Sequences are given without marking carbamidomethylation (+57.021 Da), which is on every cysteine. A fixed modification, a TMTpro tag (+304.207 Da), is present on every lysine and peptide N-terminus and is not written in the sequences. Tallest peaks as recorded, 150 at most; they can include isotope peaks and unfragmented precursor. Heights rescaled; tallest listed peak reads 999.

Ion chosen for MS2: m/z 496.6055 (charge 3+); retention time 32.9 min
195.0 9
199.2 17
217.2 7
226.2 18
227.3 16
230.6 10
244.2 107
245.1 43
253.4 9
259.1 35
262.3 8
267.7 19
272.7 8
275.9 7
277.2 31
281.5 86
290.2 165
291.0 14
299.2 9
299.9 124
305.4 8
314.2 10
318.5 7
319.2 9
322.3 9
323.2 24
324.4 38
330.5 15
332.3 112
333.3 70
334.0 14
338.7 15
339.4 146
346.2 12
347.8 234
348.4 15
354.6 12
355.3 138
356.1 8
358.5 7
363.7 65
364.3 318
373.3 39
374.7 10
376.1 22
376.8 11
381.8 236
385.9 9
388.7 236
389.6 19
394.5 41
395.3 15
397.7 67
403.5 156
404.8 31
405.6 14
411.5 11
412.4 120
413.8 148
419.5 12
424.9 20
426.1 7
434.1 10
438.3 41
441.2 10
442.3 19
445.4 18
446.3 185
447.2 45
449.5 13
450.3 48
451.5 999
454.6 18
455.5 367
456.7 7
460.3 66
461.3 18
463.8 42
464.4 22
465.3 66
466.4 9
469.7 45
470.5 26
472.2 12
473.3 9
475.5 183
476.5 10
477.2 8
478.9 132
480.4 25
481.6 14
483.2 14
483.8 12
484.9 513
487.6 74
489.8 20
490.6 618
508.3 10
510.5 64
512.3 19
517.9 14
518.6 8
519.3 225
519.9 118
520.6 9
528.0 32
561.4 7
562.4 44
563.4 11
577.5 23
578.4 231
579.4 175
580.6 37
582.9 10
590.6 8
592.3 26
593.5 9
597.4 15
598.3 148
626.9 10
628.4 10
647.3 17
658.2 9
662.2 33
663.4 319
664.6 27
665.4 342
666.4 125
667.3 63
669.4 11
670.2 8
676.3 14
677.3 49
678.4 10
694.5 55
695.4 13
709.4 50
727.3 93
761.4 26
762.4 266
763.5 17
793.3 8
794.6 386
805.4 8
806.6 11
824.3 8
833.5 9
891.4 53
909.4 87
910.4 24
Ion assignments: y1 451.5 | y2 579.4 | y3 694.5 | y3 2+ 347.8 | y4 2+ 412.4 | b1 465.3 | b2 578.4 | b3 665.4 | b4 794.6 | b5 909.4 | b5 2+ 455.5 | b6 2+ 519.3 | y2-NH3 562.4 | b5-H2O 891.4 | b5-H2O 2+ 446.3 | p-H2O 3+ 490.6 | b1 isotope 466.4 | y2-NH3 isotope 563.4 | y2 isotope 580.6 | b3 isotope 666.4 | y3 isotope 695.4
Assignment: CISEDQK (99%)
Modified residues: only the fixed ones
Precursor mass error: -0.0 ppm
Explained intensity: 42%
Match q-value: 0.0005
Protein match: Cell growth-regulating nucleolar protein (LYAR, Q9NX58)
Position in protein: 51-57
Species: Homo sapiens
Order taken from the database: none

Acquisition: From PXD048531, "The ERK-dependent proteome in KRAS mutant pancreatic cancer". This one is from Homo sapiens. Protease for the digest: trypsin. MS/MS on Orbitrap Fusion Lumos, fragmentation by CID. Expect fragment mass errors of up to 0.5 m/z.